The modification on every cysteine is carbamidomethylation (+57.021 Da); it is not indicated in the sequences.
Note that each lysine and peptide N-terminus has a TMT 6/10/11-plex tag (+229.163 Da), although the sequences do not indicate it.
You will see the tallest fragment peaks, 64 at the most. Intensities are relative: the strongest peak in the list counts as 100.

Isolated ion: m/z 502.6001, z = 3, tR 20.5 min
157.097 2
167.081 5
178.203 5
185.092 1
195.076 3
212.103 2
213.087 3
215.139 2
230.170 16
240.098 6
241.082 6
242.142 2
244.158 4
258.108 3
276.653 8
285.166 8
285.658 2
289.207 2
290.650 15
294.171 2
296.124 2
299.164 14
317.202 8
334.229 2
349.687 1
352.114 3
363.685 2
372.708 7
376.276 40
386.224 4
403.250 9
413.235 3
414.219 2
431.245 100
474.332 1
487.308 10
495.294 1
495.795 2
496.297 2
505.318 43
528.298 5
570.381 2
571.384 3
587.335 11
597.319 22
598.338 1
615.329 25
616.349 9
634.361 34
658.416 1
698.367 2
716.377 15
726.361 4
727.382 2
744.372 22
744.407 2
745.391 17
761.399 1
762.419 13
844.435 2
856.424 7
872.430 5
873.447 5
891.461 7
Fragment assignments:
y1 +K: 376.276
y2 +E: 505.318
y3 +E: 634.361
y4 +Q: 762.419
y5 +E: 891.461
b1 +S: 317.202
b2 +N: 431.245
b3 +P: 528.298
b4 +S: 615.329
b5 +E: 744.372
b6 +Q: 872.430
y2-H2O: 487.308
y2-H2O^2+: 244.158
y3-H2O: 616.349
y4-H2O: 744.407
y4-NH3: 745.391
y4-H2O^2+: 372.708
y5-H2O: 873.447
b2-H2O: 413.235
b2-NH3: 414.219
b4-H2O: 597.319
b5-H2O: 726.361
a1: 289.207
a2: 403.250
a4: 587.335
a5: 716.377
a6: 844.435
internal-PS-CO: 157.097
internal-PS-H2O: 167.081
internal-PS: 185.092
internal-NP: 212.103
internal-EQ-H2O: 240.098
internal-EQ: 258.108
tag ion: 230.170
Candidate peptides:
1. SNPSEQEEK - 99%
Elemental formula: C57[13C]8H106N14[15N]2O24
Calculated mass: 1504.7775 Da
Cleavages seen: 8 of 8
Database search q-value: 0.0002
Organism: Mus musculus
Neutral mass: 1504.778 Da

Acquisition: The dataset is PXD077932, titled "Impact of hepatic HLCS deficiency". Source organism: Mus musculus. The sample: run type: fraction series; material: liver; genotype: Hlcs floxed; time: 24 h fasted; tmt mix: eGFP-injected control and iCre-injected Hlcs liver knockout; fraction: 7. Protease used: trypsin. MS2 spectra: HCD, acquired on Orbitrap Fusion Lumos.